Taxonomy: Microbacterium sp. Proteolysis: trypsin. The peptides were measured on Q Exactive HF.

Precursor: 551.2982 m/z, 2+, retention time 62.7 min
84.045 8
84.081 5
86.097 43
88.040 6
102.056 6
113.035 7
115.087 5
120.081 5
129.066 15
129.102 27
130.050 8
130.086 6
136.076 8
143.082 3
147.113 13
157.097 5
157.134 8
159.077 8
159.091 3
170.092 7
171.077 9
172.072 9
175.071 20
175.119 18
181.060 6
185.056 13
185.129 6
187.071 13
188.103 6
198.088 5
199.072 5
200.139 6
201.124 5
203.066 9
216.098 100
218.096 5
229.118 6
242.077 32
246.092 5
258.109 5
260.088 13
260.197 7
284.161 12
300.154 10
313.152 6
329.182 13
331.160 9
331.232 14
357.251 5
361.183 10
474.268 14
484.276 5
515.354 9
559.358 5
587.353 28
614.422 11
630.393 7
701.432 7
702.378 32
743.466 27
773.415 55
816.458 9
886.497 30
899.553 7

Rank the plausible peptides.
TNIADIIGER
Match confidence: firm, 99%

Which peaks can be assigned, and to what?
[(175.119, "y1"), (361.183, "y3"), (474.268, "y4"), (587.353, "y5"), (702.378, "y6"), (773.415, "y7"), (886.497, "y8"), (216.098, "b2"), (329.182, "b3"), (198.088, "b2-H2O"), (199.072, "b2-NH3"), (188.103, "a2"), (157.134, "internal IA-CO"), (159.077, "internal AD-CO"), (185.129, "internal IA"), (187.071, "internal AD"), (201.124, "internal DI-CO"), (229.118, "internal DI"), (300.154, "internal IAD"), (84.045, "Imm-E-H2O"), (86.097, "Imm-L/I"), (88.040, "Imm-D"), (102.056, "Imm-E")]

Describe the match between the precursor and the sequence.
Theoretical m/z = 551.2986, thus error = -0.7 ppm.